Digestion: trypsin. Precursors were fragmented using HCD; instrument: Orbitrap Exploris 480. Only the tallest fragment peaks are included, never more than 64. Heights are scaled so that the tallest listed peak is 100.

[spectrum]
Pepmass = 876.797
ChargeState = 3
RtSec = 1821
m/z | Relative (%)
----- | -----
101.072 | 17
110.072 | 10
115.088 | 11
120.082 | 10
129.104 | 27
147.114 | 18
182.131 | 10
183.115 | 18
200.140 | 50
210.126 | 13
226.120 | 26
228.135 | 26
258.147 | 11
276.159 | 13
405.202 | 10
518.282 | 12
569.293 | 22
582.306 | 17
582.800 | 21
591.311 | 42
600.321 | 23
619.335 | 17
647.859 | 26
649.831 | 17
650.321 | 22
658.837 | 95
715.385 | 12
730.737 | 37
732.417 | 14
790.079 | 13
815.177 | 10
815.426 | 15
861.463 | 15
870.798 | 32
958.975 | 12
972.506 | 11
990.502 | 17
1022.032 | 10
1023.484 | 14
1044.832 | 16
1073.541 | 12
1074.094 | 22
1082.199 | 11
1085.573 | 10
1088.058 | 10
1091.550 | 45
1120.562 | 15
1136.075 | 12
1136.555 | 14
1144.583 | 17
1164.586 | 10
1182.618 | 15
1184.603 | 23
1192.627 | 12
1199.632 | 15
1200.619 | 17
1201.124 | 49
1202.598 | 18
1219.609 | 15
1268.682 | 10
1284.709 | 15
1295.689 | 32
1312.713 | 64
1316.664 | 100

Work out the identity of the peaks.
147.114  y1+ +K
276.159  y2+ +E
405.202  y3+ +E
518.282  y4+ +L
619.335  y5+ +T
732.417  y6+ +L
861.463  y7+ +E
990.502  y8+ +E
1091.550  y9+ +T
1219.609  y10+ +Q
1316.664  y11+ +P
658.837  y11++
715.385  y12++ +L
1022.032  y17++
1144.583  y19++ +NM
1201.124  y20++ +L
228.135  b2+ +QV
1199.632  b10+
600.321  b10++
1312.713  b11+ +L
129.104  y1-H2O+
258.147  y2-H2O+
972.506  y8-H2O+
1073.541  y9-H2O+
1202.598  y10-NH3+
649.831  y11-H2O++
650.321  y11-NH3++
1136.075  y19-NH3++
1192.627  y20-NH3++
210.126  b2-H2O+
1182.618  b10-NH3+
591.311  b10-H2O++
1295.689  b11-NH3+
647.859  b11-H2O++
101.072  a1+
200.140  a2+
1284.709  a11+
870.798  prec-H2O+++
226.120  internal PQ

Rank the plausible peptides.
QVLNMLRDQTLPQTEELTLEEK
Est. probability: 99%
Close rivals: none found

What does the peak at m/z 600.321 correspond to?
The signal at m/z 600.321 corresponds to b10++, namely the first 10 residues (QVLNMLRDQT), charge 2+.

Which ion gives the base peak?
The peak at m/z 1316.664 is y11+: the last 11 residues (PQTEELTLEEK), charge 1+.

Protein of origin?
Glutamate mutase epsilon subunit (glmE, A0A8S0VVH7), residues 349 to 370.